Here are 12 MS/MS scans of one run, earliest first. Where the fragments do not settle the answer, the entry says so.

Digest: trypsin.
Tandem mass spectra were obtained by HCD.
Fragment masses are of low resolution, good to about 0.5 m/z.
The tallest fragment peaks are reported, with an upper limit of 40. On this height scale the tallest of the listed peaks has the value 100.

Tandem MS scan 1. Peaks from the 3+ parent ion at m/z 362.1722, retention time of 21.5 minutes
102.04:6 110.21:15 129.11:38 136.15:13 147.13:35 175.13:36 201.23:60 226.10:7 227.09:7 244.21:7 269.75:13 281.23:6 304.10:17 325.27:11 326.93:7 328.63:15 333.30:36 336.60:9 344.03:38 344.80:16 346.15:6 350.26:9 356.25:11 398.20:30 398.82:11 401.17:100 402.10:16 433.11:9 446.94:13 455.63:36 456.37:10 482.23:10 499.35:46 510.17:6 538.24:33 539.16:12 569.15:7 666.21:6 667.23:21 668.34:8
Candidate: SSDKQ[Deamidated]HPER
Estimated probability: 0.95
Modified residues: deamidation on Q5; Elemental formula: C43H69N15O18; Intensity explained: 66%; Observed mass: 1083.495 Da
Identified fragments: y1 at 175.13, y2 at 304.10, y3 at 401.17, y4 at 538.24, y4²⁺ at 269.75, y5 at 667.23, y6²⁺ at 398.20, y8²⁺ at 499.35, y8³⁺ at 333.30, y5-H2O²⁺ at 325.27, b6-H2O at 666.21, a2 at 147.13, y3²⁺ or b4-NH3²⁺ at 201.23, b8²⁺ or y7²⁺ at 455.63, precursor-H2O³⁺ at 356.25, y3+i at 402.10, y4+i at 539.16, y5+i at 668.34

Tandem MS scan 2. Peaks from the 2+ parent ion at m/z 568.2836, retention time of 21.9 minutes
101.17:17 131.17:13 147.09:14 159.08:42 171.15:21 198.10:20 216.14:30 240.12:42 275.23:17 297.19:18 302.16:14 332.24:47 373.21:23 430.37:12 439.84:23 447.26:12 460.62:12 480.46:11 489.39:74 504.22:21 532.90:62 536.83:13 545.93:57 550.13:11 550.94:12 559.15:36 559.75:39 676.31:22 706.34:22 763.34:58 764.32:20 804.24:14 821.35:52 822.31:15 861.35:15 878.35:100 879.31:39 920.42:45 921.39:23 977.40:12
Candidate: ASVDSTQDK[Carbamidomethyl]K
Estimated probability: 0.75
Runners-up: something else, probability 0.25
Observed mass: 1134.553 Da
Identified fragments: y1 at 147.09, y2 at 332.24, y3 at 447.26, y5 at 676.31, y6 at 763.34, y7 at 878.35, y7²⁺ at 439.84, y8 at 977.40, y8²⁺ at 489.39, y9²⁺ at 532.90, b2 at 159.08, b4 at 373.21, b8 at 804.24, y7-NH3 at 861.35, b3-H2O at 240.12, a2 at 131.17, precursor-H2O²⁺ at 559.15, y6+i at 764.32, y7+i at 879.31

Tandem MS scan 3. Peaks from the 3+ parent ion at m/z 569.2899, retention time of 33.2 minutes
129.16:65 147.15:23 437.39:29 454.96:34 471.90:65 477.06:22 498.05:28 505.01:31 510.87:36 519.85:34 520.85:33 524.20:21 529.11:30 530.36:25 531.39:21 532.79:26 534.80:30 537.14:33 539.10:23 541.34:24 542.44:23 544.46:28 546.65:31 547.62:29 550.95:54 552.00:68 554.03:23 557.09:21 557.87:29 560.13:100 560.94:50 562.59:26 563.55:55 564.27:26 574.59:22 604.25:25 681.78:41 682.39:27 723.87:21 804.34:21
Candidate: NKEK[Carbamidomethyl]GQC[Carbamidomethyl]SISQELK
Estimated probability: 0.15
Runners-up: NK[Carbamidomethyl]EKGQC[Carbamidomethyl]SISQELK, probability 0.15; [Carbamidomethyl]-NKEKGQC[Carbamidomethyl]SISQELK, probability 0.10; something else, probability 0.60
Observed mass: 1704.848 Da
Identified fragments, assuming the first: y1 at 147.15, y5 at 604.25, y7 at 804.34, y9²⁺ at 546.65, b9²⁺ at 552.00, y1-H2O at 129.16, precursor-H2O³⁺ at 563.55

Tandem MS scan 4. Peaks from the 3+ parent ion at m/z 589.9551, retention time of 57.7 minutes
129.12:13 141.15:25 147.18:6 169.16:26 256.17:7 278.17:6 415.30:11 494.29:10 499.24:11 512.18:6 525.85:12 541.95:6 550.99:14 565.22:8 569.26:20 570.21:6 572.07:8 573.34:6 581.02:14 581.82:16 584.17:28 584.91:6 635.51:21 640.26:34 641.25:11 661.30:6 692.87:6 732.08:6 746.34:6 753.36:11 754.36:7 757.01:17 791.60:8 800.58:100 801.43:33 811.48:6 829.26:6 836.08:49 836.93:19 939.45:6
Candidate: PASGADSKDWLAGPHMK
Estimated probability: 0.99
Modified residues: none; Elemental formula: C77H118N22O24S; Intensity explained: 74%; Observed mass: 1766.843 Da
Identified fragments: y1 at 147.18, y2 at 278.17, y4 at 512.18, y5 at 569.26, y6 at 640.26, y7 at 753.36, y8 at 939.45, y11²⁺ at 635.51, y12²⁺ at 692.87, y14²⁺ at 757.01, y15²⁺ at 800.58, y16²⁺ at 836.08, b2 at 169.16, b3 at 256.17, b6 at 499.24, b9 at 829.26, b11²⁺ at 565.22, y1-H2O at 129.12, y4-H2O at 494.29, y15-H2O²⁺ at 791.60, a2 at 141.15, y3 or b9²⁺ at 415.30, precursor-H2O³⁺ at 584.17, y5+i at 570.21, y6+i at 641.25, y7+i at 754.36

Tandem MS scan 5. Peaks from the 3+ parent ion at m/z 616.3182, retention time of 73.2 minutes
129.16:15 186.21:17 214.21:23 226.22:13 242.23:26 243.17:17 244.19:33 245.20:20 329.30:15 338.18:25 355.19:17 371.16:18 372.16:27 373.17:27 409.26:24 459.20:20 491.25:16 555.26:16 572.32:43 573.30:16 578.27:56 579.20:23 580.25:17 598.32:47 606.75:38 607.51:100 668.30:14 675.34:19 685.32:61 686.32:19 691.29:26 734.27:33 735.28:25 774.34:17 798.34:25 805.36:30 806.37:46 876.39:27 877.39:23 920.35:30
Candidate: SDK[Carbamidomethyl]AILLENDLSTENK
Estimated probability: 0.35
Runners-up: [Carbamidomethyl]-SDKAILLENDLSTENK, probability 0.35; something else, probability 0.30
Observed mass: 1845.933 Da
Identified fragments, assuming the first: y4 at 491.25, y5 at 578.27, y6 at 691.29, y7 at 806.37, y8 at 920.35, b4 at 459.20, b5 at 572.32, b6 at 685.32, b7 at 798.34, y1-H2O at 129.16, y3-H2O at 372.16, b3-NH3 at 371.16, b5-NH3 at 555.26, b6-NH3 at 668.30, b5+i at 573.30, y5+i at 579.20, b6+i at 686.32

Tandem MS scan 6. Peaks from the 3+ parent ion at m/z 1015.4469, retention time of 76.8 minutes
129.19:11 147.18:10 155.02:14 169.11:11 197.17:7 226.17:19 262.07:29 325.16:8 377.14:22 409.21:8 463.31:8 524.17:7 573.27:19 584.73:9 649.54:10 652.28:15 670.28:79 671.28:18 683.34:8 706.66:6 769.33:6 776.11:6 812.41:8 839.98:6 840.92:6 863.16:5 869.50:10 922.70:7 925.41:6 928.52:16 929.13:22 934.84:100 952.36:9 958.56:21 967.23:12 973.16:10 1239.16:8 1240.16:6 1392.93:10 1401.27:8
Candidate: ATAPVKDEYEFDEDDEQDRVPPVDDK with a sodium ion in place of a proton (+21.982 Da); the site is not settled
Estimated probability: 0.90
Observed mass: 3043.319 Da
Identified fragments: y1 at 147.18, y2 at 262.07, y3 at 377.14, y5 at 573.27, y6 at 670.28, y7 at 769.33, y8 at 925.41, y8²⁺ at 463.31, y10²⁺ at 584.73, y11²⁺ at 649.54, y14²⁺ at 839.98, y20²⁺ at 1239.16, y23²⁺ at 1401.27, y23³⁺ at 934.84, b7 at 683.34, b8 at 812.41, y6-H2O at 652.28, b2-H2O at 155.02, b3-H2O at 226.17, b24³⁺ or y23-H2O³⁺ at 928.52, y24-H2O³⁺ or y24-NH3³⁺ at 952.36, y6+i at 671.28

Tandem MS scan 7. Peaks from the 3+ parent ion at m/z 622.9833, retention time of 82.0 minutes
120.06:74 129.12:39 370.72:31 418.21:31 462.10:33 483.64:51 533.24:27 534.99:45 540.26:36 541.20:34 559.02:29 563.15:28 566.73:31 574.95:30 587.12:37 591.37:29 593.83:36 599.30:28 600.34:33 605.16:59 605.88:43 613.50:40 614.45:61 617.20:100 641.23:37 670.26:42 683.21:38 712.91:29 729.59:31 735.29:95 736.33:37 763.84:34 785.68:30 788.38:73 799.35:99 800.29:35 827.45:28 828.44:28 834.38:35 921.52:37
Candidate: [Carbamidomethyl]-RTPEEEFSVGDKLFR
Estimated probability: 0.60
Runners-up: RTPE[Carbamidomethyl]EEFSVGDKLFR, probability 0.05; something else, probability 0.35
Observed mass: 1865.928 Da
Identified fragments, assuming the first: y4 at 563.15, y6 at 735.29, y7 at 834.38, y8 at 921.52, y9²⁺ at 534.99, y10²⁺ at 599.30, y14²⁺ at 827.45, b5 at 670.26, b6 at 799.35, b9²⁺ at 566.73, b14-H2O³⁺ at 559.02, y7²⁺ or y3-NH3 at 418.21, precursor-H2O³⁺ at 617.20, F immonium at 120.06, y6+i at 736.33, b6+i at 800.29

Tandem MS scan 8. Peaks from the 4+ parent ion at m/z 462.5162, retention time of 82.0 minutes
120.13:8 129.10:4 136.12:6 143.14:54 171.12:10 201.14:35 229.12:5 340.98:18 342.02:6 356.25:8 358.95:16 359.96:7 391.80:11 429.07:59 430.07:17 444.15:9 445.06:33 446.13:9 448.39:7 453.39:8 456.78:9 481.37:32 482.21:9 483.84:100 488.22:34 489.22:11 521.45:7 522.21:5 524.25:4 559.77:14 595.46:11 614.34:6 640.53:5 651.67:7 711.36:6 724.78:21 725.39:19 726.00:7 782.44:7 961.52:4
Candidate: GLDIPAKK[Carbamidomethyl]PPGLDPPFK
Estimated probability: 0.35
Runners-up: GLDIPAK[Carbamidomethyl]KPPGLDPPFK, probability 0.35; something else, probability 0.30
Observed mass: 1846.036 Da
Identified fragments, assuming the first: y4 at 488.22, y13²⁺ at 724.78, y13³⁺ at 483.84, y14³⁺ at 521.45, y15³⁺ at 559.77, b2 at 171.12, y1-H2O at 129.10, a2 at 143.14, y6²⁺ or b10³⁺ at 358.95, F immonium at 120.13

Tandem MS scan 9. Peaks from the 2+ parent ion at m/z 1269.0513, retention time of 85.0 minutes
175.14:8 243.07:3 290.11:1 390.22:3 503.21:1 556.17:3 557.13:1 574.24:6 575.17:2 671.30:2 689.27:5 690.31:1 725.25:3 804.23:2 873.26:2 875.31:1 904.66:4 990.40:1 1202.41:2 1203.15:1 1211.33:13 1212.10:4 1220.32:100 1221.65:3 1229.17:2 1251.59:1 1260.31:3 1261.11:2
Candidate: NQFLENEDTKFSLS[Phospho]DDQRDR
Estimated probability: 0.45
Runners-up: NQFLENEDTKFS[Phospho]LSDDQRDR, probability 0.30; NQFLENEDT[Phospho]KFSLSDDQRDR, probability 0.20
Observed mass: 2536.088 Da
Identified fragments, assuming the first: y1 at 175.14, y2 at 290.11, y4 at 574.24, y5 at 689.27, y6 at 804.23, b2 at 243.07, b3 at 390.22, b4 at 503.21, b7 at 875.31, b8 at 990.40, y4-H2O at 556.17, y5-H2O at 671.30, y7-H3PO4 at 873.26, y12-H3PO4²⁺ at 725.25, y15-H3PO4²⁺ at 904.66, b10-NH3 at 1202.41, precursor-H3PO4²⁺ at 1220.32, y4-H2O+i at 557.13, y4+i at 575.17, y5+i at 690.31

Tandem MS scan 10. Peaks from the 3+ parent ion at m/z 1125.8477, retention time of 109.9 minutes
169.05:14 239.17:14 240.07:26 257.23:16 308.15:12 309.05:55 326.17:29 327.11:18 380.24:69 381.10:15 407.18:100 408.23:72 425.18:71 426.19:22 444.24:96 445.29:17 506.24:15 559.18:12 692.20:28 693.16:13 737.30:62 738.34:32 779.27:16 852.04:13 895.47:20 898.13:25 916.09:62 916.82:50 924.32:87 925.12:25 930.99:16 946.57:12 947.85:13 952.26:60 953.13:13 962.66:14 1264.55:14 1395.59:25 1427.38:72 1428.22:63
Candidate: QQSVPAASSYDS[Phospho]PMPPSM[Oxidation]EDRAPLPPVPAEK
Estimated probability: 0.30
Runners-up: QQSVPAASSY[Phospho]DSPMPPSM[Oxidation]EDRAPLPPVPAEK, probability 0.10; QQSVPAASS[Phospho]YDSPMPPSM[Oxidation]EDRAPLPPVPAEK, probability 0.05; QQS[Phospho]VPAASSYDSPM[Oxidation]PPSMEDRAPLPPVPAEK, probability 0.05; something else, probability 0.50
Observed mass: 3374.521 Da
Identified fragments, assuming the first: y4 at 444.24, y7 at 737.30, y9 at 947.85, y17²⁺ at 924.32, b2 at 257.23, b2-H2O at 239.17, b2-NH3 at 240.07, b3-H2O at 326.17, b4-H2O at 425.18, b4-H2O+i at 426.19, y4+i at 445.29, y7+i at 738.34

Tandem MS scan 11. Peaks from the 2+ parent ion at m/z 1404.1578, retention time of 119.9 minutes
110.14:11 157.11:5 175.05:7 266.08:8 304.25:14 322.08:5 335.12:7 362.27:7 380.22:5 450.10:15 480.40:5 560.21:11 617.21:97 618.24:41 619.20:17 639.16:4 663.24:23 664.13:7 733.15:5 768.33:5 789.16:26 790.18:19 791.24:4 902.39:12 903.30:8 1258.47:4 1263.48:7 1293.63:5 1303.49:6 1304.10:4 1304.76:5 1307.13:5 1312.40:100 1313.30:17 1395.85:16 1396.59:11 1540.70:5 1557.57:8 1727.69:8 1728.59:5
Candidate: SPHQNVC[Carbamidomethyl]EQAVWALGN[Deamidated]IIGDGPQC[Carbamidomethyl]R
Estimated probability: 0.55
Runners-up: SPHQNVC[Carbamidomethyl]EQAVWALGNIIGDGPQ[Deamidated]C[Carbamidomethyl]R, probability 0.15; something else, probability 0.30
Observed mass: 2806.301 Da
Identified fragments, assuming the first: y1 at 175.05, y2 at 335.12, y4 at 560.21, y5 at 617.21, y7 at 789.16, y8 at 902.39, y14 at 1557.57, y16 at 1727.69, y23²⁺ at 1312.40, b3 at 322.08, b4 at 450.10, b6 at 663.24, y14-NH3 at 1540.70, b3-H2O at 304.25, precursor-NH3²⁺ at 1395.85, H immonium at 110.14, y5+i at 618.24, b6+i at 664.13, y8+i at 903.30, y16+i at 1728.59

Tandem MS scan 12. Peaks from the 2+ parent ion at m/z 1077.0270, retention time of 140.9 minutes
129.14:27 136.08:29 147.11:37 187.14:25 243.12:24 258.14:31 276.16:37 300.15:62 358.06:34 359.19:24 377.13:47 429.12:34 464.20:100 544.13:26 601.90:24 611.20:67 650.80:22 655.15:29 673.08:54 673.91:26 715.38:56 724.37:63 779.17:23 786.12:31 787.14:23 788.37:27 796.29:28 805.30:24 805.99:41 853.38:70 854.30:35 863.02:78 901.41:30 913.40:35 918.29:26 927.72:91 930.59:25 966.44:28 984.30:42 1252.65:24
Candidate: ADIEDELDK[Carbamidomethyl]TIELFSTEK
Estimated probability: 0.75
Runners-up: something else, probability 0.25
Observed mass: 2152.039 Da
Identified fragments: y1 at 147.11, y2 at 276.16, y3 at 377.13, y4 at 464.20, y5 at 611.20, y6 at 724.37, y7 at 853.38, y8 at 966.44, y10 at 1252.65, y13²⁺ at 805.30, y14²⁺ at 863.02, y15²⁺ at 927.72, y16²⁺ at 984.30, b2 at 187.14, b3 at 300.15, b4 at 429.12, b5 at 544.13, b6 at 673.08, b8 at 901.41, b11²⁺ at 650.80, b12²⁺ at 715.38, y1-H2O at 129.14, y2-H2O at 258.14, y13-H2O²⁺ at 796.29, b6-H2O at 655.15, b16-H2O²⁺ at 930.59, b6+i at 673.91, y7+i at 854.30